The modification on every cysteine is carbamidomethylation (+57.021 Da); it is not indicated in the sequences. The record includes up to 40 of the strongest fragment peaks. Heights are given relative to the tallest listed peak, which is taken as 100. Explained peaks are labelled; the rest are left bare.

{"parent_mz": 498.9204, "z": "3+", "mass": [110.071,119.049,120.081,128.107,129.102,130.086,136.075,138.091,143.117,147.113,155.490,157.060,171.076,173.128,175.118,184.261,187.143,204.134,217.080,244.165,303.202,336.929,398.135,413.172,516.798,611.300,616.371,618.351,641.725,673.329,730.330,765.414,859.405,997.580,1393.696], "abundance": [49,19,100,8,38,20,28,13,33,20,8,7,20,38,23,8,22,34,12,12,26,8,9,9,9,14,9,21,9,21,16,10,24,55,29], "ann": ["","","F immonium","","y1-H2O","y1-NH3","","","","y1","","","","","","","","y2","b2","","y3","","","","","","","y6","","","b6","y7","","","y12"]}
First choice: TDDRLEFN[Deamidated]SIVGK (0.95)
Modifications: deamidation on N8
Elemental formula: C64H103N17O24

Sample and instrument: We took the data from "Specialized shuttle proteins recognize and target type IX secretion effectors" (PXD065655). The sample was taken from Flavobacterium johnsoniae. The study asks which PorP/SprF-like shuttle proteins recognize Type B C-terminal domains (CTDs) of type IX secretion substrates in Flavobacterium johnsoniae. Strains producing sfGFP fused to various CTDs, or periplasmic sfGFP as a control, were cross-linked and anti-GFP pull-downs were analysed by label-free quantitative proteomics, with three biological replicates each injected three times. Protease: trypsin. The peptides were measured on Q Exactive Plus. Where isotope peaks gave a fragment's charge, it was converted to its singly charged m/z.